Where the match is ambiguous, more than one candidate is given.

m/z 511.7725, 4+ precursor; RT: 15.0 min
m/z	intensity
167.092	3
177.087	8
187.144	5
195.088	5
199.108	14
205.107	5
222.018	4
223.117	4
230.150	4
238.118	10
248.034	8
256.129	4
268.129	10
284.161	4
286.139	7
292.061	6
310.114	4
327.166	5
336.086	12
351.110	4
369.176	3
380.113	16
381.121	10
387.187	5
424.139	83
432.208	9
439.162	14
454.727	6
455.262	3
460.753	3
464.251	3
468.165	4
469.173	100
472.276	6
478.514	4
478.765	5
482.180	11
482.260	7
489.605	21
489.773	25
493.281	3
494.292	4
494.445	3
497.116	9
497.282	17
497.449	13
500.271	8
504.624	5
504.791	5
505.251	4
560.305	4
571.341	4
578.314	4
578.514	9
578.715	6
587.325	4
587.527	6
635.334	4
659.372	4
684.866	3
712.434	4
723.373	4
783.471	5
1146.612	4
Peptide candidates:
  LGVLTDGFFFKC(+57.02)SLNLGR (60%)
Measured neutral mass: 2043.061 Da
What each peak is:
* 659.37 = y6
* 723.37 = y12²⁺

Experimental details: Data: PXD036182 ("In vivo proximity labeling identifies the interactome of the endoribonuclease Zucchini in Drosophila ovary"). Source species: Drosophila melanogaster. Sample details: material: ovary; extract: streptavidin-enriched biotinylated peptides. Cleaved with trypsin. How were the spectra acquired? On Orbitrap Eclipse, using HCD.